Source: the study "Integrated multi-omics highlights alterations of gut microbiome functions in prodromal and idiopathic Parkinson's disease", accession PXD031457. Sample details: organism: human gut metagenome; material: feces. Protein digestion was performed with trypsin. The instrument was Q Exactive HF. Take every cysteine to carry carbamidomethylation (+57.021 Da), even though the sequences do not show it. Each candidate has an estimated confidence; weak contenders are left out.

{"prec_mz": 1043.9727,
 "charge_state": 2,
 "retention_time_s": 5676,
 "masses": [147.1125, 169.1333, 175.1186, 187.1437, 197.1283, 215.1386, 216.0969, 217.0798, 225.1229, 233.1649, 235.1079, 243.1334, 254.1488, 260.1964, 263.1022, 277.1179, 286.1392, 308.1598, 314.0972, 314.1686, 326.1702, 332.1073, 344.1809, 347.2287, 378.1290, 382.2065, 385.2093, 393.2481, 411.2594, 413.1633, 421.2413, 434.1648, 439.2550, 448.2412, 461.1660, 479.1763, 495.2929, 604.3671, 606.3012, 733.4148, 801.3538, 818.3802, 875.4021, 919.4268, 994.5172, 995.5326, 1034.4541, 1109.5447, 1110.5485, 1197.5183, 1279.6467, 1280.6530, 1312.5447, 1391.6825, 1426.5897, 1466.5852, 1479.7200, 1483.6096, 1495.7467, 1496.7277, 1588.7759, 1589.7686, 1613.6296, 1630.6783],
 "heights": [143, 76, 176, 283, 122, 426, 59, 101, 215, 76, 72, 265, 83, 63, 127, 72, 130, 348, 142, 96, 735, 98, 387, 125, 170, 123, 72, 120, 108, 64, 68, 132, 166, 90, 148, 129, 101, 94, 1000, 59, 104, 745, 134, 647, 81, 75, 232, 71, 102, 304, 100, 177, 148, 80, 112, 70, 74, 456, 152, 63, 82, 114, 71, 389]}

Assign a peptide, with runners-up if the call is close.
ELTIFGNDYDTPDGTCIR
Assignment confidence: secure

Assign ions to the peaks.
y5 606.3012, y7 818.3802, b3-H2O 326.1702, y8 919.4268, y13 1483.6096, a2 215.1386, y14 1630.6783, b3 344.1809, y10 1197.5183, b2 243.1334, y9 1034.4541, b2-H2O 225.1229, y1 175.1186, b4-H2O 439.2550, y11 1312.5447, internal FGND 434.1648, y12 1426.5897, y7-NH3 801.3538, internal DT 217.0798, y13-NH3 1466.5852

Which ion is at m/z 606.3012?
The peak at m/z 606.3012 is the ion y5, which here means the last 5 residues (GTCIR), charge 1+.

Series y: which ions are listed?
y1, y5, y7, y8, y9, y10, y11, y12, y13 and y14.